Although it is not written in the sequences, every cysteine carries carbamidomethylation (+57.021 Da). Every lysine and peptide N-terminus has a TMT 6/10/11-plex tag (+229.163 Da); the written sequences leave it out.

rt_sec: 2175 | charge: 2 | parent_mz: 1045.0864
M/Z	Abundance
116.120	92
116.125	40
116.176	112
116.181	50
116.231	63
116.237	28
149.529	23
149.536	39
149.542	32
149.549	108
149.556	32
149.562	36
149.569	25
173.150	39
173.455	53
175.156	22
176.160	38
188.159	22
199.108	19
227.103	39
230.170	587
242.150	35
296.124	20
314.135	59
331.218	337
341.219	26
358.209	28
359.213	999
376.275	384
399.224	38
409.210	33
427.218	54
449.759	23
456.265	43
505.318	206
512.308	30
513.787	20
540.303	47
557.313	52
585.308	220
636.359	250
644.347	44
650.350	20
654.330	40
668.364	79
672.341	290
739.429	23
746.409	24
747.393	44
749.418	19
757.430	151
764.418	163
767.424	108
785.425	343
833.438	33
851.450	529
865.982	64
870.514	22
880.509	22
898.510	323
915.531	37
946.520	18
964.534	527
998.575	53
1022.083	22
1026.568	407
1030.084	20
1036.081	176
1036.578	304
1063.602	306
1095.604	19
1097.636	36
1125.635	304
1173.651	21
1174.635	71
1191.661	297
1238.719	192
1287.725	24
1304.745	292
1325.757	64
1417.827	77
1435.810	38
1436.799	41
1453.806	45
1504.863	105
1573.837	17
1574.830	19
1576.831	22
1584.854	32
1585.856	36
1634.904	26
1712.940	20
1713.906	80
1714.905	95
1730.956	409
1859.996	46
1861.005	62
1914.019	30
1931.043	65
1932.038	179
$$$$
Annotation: 376.275 is y1 +K | 505.318 is y2 +E | 636.359 is y3 +M | 764.418 is y4 +Q | 851.450 is y5 +S | 964.534 is y6 +L | 1063.602 is y7 +V | 1191.661 is y8 +Q | 1304.745 is y9 +L | 1417.827 is y10 +I | 1504.863 is y11 +S | 1730.956 is y13 +PE | 865.982 is y13++ | 359.213 is b1 +E | 456.265 is b2 +P | 585.308 is b3 +E | 672.341 is b4 +S | 785.425 is b5 +I | 898.510 is b6 +L | 1026.568 is b7 +Q | 1125.635 is b8 +V | 1238.719 is b9 +L | 1325.757 is b10 +S | 1453.806 is b11 +Q | 1584.854 is b12 +M | 1713.906 is b13 +E | 746.409 is y4-H2O | 747.393 is y4-NH3 | 833.438 is y5-H2O | 946.520 is y6-H2O | 1173.651 is y8-H2O | 1174.635 is y8-NH3 | 1287.725 is y9-NH3 | 1712.940 is y13-H2O | 654.330 is b4-H2O | 1435.810 is b11-H2O | 331.218 is a1 | 557.313 is a3 | 644.347 is a4 | 757.430 is a5 | 870.514 is a6 | 998.575 is a7 | 1097.636 is a8 | 1036.081 is p-H2O++ | 1036.578 is p-NH3++ | 199.108 is int(PE-CO) | 227.103 is int(PE) | 242.150 is int(LQ) | 296.124 is int(PES-H2O) | 314.135 is int(PES) | 341.219 is int(LQV) | 427.218 is int(PESI) | 540.303 is int(PESIL) | 668.364 is int(PESILQ) | 230.170 is whole tag | 1585.856 is b12 13C | 1714.905 is b13 13C
First choice: EPESILQVLSQMEK [near certain, 99%]
Modified residues: only the fixed ones; Intensity explained: 84%; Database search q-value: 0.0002; Protein match: Aspartate aminotransferase, cytoplasmic (GOT1, P17174); Location: 277-290; Protein's organism: Homo sapiens; Precursor neutral mass: 2088.158 Da; Stretches of unproven order: none

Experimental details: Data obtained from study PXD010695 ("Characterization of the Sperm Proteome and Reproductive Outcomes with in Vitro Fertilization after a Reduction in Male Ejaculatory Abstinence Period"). The sample was obtained from Homo sapiens. Protein cleavage by trypsin. Precursors were fragmented using HCD; instrument: Orbitrap Fusion.